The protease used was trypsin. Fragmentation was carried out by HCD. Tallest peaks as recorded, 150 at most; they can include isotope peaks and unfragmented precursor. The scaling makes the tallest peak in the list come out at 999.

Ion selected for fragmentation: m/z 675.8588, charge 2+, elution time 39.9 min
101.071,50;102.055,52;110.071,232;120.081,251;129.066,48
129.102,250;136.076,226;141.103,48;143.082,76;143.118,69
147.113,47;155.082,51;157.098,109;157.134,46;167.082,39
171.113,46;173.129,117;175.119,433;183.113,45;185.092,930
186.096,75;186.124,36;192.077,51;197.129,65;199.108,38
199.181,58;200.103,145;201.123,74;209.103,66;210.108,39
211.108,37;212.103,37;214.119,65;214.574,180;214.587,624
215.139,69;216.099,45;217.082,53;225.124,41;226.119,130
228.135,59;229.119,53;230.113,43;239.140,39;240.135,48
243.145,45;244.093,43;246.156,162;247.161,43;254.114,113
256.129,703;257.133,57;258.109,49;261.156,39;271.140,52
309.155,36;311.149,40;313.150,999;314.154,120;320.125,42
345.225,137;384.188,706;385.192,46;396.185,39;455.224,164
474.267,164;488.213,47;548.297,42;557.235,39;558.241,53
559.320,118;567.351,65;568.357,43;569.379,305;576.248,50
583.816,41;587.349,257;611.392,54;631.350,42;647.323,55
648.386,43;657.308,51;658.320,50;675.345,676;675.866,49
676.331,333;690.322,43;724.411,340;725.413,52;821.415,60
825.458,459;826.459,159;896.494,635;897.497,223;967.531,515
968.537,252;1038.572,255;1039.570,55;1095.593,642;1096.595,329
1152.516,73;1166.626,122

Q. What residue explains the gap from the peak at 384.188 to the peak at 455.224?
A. Difference 71.036, in line with alanine (A) (residue mass 71.037).

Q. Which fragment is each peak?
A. 175.119 -> y(1) +R | 246.156 -> y(2) +A | 345.225 -> y(3) +V | 474.267 -> y(4) +E | 587.349 -> y(5) +L | 724.411 -> y(6) +H | 825.458 -> y(7) +T | 896.494 -> y(8) +A | 967.531 -> y(9) +A | 1038.572 -> y(10) +A | 1095.593 -> y(11) +G | 548.297 -> y(11)^2+ | 1166.626 -> y(12) +A | 583.816 -> y(12)^2+ | 185.092 -> b(2) +[Acetyl]-AA | 256.129 -> b(3) +A | 313.150 -> b(4) +G | 384.188 -> b(5) +A | 455.224 -> b(6) +A | 167.082 -> b(2)-18 | 157.098 -> a(2) | 228.135 -> a(3) | 101.071 -> internal-AG-28 | 129.066 -> internal-AG | 143.082 -> internal-AA | 143.118 -> internal-VA-28 | 171.113 -> internal-VA | 200.103 -> internal-AAG | 201.123 -> internal-EV-28 | 211.108 -> internal-EV-18 | 214.119 -> internal-AAA | 229.119 -> internal-EV | 271.140 -> internal-AAGA | 102.055 -> immonium E | 110.071 -> immonium H | 186.096 -> b(2) isotope | 247.161 -> y(2) isotope | 257.133 -> b(3) isotope | 314.154 -> b(4) isotope | 385.192 -> b(5) isotope | 725.413 -> y(6) isotope | 826.459 -> y(7) isotope | 897.497 -> y(8) isotope | 968.537 -> y(9) isotope | 1039.570 -> y(10) isotope | 1096.595 -> y(11) isotope

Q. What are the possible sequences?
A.
- [Acetyl]-AAAGAAATHLEVAR | 99%

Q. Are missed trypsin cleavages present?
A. None were missed.

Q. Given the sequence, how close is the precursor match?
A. Computed m/z 675.8599, giving -1.6 ppm error.